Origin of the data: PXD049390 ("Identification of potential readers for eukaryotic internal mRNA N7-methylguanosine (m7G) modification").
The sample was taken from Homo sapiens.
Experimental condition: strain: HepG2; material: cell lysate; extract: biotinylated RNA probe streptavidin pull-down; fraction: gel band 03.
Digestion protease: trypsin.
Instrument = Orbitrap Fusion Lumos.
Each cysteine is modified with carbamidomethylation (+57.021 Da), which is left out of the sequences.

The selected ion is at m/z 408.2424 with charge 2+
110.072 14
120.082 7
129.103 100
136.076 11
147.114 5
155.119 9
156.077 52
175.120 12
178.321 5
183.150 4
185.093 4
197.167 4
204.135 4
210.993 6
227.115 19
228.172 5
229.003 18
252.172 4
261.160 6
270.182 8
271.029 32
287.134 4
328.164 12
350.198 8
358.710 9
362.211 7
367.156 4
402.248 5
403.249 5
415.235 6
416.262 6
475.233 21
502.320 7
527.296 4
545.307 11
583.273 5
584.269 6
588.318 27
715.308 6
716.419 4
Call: VKLFTAH (confidence 0.99)
PTMs: none
Molecular formula: C39H62N10O9
Calculated monoisotopic mass: 814.4701 Da
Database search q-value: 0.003
Protein: ATP-dependent RNA helicase A (DHX9, Q08211)
Location: 736-742
Neutral mass: 814.470 Da
Cleavage: one end was not made by the enzyme
Annotated peaks: Imm-H = 110.07, Imm-F = 120.08, y1 = 156.08, y2 = 227.12, b2 = 228.17, y3 = 328.16, y6-NH3++ = 350.20, y6++ = 358.71, internal LFT = 362.21, y4 = 475.23, y5 = 588.32, y6 = 716.42